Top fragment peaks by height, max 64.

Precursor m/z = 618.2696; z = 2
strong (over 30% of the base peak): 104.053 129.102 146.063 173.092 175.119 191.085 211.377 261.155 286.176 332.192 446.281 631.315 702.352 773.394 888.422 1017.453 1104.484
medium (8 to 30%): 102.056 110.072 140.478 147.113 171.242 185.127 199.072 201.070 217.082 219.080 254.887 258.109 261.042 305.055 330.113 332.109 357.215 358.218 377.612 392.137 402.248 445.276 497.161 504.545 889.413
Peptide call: MSEDAANDQVR
Reliability: very strong, 99%
Modifications: none
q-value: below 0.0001
Organism: Bacillus subtilis
Measured neutral mass: 1234.525 Da
Labelled peaks: y1 (175.12) | y3 (402.25) | y5 (631.32) | y6 (702.35) | y7 (773.39) | y8 (888.42) | y9 (1017.45) | y10 (1104.48) | b2 (219.08) | b2-H2O (201.07) | b3-H2O (330.11) | a2 (191.09) | SE-H2O internal (199.07) | SE internal (217.08) | DAA internal (258.11) | SED internal (332.11) | immonium E (102.06) | immonium M (104.05)

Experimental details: Sample species: Bacillus subtilis subsp. subtilis str. 168. The sample: strain: 168. Cleavage enzyme: trypsin. These spectra were measured on Q Exactive.